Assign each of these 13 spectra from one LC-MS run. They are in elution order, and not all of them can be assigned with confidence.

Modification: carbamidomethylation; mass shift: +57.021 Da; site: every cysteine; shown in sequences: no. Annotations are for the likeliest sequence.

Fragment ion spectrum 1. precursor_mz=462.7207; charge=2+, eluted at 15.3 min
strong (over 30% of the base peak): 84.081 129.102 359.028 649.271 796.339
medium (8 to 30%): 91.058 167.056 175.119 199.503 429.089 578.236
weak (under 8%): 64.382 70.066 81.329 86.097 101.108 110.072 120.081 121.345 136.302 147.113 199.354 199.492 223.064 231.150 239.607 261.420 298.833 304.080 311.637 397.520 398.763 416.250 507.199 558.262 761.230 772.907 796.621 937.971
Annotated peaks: 84.08 -> imm K-NH3, 101.11 -> a1+, 120.08 -> imm F, 175.12 -> y1+, 507.20 -> y4+, 578.24 -> y5+, 649.27 -> y6+, 796.34 -> y7+
What it could be:
#1 KFAAGCDR: 95%

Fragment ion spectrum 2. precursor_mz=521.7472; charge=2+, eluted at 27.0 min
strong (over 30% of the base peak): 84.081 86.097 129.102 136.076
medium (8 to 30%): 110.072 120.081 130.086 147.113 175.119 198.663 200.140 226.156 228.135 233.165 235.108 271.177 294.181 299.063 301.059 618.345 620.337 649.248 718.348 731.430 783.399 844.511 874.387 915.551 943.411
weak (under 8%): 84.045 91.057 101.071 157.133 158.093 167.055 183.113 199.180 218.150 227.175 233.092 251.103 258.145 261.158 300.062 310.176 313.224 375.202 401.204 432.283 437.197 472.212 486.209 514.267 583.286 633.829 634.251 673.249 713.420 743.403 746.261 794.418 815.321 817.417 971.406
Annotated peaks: -
What it could be: not identified
Seems to contain ions of: KAIIGETIAK/2 at m/z 522.33, with 147.11 -> y1+, 200.14 -> b2+, 218.15 -> y2+, 313.22 -> b3+, 432.28 -> y4+, 618.35 -> y6+, 713.42 -> b7+, 731.43 -> y7+, 844.51 -> y8+, 915.55 -> y9+

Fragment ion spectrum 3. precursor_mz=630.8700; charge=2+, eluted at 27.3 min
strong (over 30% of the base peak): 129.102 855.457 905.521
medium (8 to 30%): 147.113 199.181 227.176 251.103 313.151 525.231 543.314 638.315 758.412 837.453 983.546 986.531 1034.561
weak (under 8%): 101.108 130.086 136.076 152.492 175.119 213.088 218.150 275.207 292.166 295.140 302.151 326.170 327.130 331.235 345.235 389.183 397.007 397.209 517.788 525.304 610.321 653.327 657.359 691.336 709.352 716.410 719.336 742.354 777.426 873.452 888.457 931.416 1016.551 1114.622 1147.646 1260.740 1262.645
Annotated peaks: 101.11 -> imm K, 129.10 -> y1-H2O+, 130.09 -> y1-NH3+, 136.08 -> imm Y, 147.11 -> y1+, 199.18 -> a2+, 227.18 -> b2+, 275.21 -> y2+, 517.79 -> y8++, 905.52 -> y7+, 986.53 -> b8+, 1016.55 -> y8-H2O+, 1034.56 -> y8+, 1114.62 -> b9+, 1147.65 -> y9+
What it could be:
#1 LLEPYRVDKK: 85%
Probably co-isolated: DYKPTNPDIAK/2 at m/z 631.33, with 218.15 -> y2+, 331.24 -> y3+, 543.31 -> y5+, 657.36 -> y6+, 719.34 -> b6+, 855.46 -> y8+, 931.42 -> b8+, 983.55 -> y9+

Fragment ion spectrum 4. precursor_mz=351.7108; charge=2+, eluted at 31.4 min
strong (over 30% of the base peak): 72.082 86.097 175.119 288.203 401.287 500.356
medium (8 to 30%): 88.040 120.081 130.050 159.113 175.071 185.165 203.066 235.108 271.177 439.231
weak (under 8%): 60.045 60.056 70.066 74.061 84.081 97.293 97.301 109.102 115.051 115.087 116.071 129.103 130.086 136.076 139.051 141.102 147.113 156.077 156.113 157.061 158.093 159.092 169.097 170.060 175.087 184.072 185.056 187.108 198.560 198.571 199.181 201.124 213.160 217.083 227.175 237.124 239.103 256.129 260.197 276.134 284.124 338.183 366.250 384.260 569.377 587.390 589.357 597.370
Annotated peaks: -
What it could be: no confident match

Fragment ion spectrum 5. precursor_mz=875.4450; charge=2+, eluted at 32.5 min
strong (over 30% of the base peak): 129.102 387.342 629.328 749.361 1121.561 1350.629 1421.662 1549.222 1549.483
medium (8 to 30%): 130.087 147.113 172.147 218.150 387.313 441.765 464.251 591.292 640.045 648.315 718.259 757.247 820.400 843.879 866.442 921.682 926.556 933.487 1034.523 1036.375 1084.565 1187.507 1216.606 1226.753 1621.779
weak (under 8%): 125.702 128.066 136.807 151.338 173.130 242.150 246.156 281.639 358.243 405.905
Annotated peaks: -
What it could be: unidentified

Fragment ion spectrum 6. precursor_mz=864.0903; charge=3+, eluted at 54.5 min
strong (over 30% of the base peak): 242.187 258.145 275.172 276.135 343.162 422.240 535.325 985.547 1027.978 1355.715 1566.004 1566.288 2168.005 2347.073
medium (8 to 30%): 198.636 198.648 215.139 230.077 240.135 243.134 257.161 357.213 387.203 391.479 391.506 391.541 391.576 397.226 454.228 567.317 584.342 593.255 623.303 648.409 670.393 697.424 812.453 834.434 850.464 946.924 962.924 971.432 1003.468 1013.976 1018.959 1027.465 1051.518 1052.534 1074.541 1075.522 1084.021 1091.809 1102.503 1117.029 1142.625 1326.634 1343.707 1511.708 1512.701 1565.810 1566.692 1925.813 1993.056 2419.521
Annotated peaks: -
What it could be: unidentified

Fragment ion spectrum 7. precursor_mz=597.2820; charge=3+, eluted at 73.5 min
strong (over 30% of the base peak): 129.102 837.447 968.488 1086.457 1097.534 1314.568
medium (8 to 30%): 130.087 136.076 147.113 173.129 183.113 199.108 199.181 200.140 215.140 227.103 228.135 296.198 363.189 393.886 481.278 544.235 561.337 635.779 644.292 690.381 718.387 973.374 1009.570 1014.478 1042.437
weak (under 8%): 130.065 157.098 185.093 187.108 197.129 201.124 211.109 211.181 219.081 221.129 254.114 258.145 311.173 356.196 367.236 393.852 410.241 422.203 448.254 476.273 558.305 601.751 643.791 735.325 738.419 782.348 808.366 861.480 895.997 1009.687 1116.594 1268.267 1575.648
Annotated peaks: -
What it could be: unidentified

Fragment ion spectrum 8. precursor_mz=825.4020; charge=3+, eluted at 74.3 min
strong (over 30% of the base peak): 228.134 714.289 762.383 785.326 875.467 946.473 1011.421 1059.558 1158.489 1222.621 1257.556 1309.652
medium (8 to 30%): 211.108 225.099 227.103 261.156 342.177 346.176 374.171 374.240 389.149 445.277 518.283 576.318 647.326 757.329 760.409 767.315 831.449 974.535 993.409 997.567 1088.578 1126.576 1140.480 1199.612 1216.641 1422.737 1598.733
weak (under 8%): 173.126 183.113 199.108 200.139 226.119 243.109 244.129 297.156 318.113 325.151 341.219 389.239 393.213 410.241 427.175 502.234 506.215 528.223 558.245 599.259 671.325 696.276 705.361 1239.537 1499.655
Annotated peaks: -
What it could be: not identified
Seems to contain ions of: HSAMTADAPEFVQNVLGEMALNK/3 at m/z 825.07, with 225.10 -> b2+, 261.16 -> y2+, 374.24 -> y3+, 427.18 -> b4+, 445.28 -> y4+, 528.22 -> b5+, 576.32 -> y5+, 599.26 -> b6+, 705.36 -> y6+, 714.29 -> b7+, 762.38 -> y7+, 785.33 -> b8+, 875.47 -> y8+, 974.54 -> y9+, 1011.42 -> b10+, 1088.58 -> y10+, 1158.49 -> b11+, 1216.64 -> y11+, 1257.56 -> b12+, 1499.66 -> b14+, 1598.73 -> b15+

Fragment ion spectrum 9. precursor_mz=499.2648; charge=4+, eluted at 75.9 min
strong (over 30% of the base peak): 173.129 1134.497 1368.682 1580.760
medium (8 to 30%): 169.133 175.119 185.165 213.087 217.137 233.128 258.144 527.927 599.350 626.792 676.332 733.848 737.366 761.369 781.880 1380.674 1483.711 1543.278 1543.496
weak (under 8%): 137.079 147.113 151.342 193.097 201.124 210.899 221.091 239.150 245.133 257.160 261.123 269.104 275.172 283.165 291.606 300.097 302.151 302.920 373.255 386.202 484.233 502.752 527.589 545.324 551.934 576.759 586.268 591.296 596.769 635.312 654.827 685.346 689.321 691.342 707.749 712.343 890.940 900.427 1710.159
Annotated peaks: -
What it could be: unknown

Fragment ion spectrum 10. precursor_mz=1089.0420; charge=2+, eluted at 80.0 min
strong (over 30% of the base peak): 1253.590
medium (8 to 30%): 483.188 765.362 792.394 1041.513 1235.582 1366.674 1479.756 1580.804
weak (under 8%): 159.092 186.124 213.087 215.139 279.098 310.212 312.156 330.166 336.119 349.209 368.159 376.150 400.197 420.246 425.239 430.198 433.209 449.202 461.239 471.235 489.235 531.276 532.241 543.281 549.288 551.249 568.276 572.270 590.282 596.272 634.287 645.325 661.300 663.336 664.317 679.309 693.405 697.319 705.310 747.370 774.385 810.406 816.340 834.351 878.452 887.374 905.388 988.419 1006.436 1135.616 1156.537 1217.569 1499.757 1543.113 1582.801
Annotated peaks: -
What it could be: no confident match
Seems to contain ions of: FGYDLTLIPDYLTDEATTK/2 at m/z 1088.54, with 349.21 -> y3+, 368.16 -> b3+, 420.25 -> y4+, 483.19 -> b4+, 549.29 -> y5+, 596.27 -> b5+, 664.32 -> y6+, 697.32 -> b6+, 765.36 -> y7+, 810.41 -> b7+, 878.45 -> y8+, 1041.51 -> y9+, 1156.54 -> y10+, 1253.59 -> y11+, 1366.67 -> y12+, 1479.76 -> y13+, 1580.80 -> y14+

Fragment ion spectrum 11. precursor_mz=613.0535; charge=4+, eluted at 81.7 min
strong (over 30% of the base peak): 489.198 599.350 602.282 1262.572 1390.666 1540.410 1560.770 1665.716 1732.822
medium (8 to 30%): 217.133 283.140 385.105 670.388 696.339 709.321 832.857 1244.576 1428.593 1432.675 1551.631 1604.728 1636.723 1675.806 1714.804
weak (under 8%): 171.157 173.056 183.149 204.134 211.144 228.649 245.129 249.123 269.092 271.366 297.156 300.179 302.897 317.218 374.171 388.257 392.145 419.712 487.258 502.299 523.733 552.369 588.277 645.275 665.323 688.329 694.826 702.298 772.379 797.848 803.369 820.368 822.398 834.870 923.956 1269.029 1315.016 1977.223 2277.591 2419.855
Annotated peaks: -
What it could be: not identified

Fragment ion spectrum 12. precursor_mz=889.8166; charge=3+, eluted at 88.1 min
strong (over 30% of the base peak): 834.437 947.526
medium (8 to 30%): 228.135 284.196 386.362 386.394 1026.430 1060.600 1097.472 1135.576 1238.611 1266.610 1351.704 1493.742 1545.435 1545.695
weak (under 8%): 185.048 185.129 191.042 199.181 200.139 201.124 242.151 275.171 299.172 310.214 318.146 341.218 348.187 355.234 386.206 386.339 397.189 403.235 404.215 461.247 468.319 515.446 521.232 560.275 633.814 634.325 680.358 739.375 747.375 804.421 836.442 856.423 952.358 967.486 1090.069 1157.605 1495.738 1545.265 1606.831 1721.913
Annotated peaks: -
What it could be: unassigned

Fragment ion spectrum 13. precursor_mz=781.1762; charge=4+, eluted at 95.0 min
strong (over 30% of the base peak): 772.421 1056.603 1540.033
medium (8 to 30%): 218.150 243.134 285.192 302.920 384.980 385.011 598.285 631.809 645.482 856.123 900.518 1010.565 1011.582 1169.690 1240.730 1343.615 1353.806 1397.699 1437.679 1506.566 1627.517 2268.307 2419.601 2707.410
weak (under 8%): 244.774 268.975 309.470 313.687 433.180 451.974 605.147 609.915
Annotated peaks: -
What it could be: unidentified
Seems to contain ions of: GAAIELSDGSTVHSDITILAIGVKPENTLAK/4 at m/z 780.93, with 218.15 -> y2+, 772.42 -> y7+, 900.52 -> y8+, 1056.60 -> y10+, 1169.69 -> y11+, 1240.73 -> y12+, 1353.81 -> y13+

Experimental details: Conditions of this sample: organism: Treponema phagedenis; material: cell pellet. The enzyme used for digestion was trypsin. Tandem mass spectra were obtained on Q Exactive.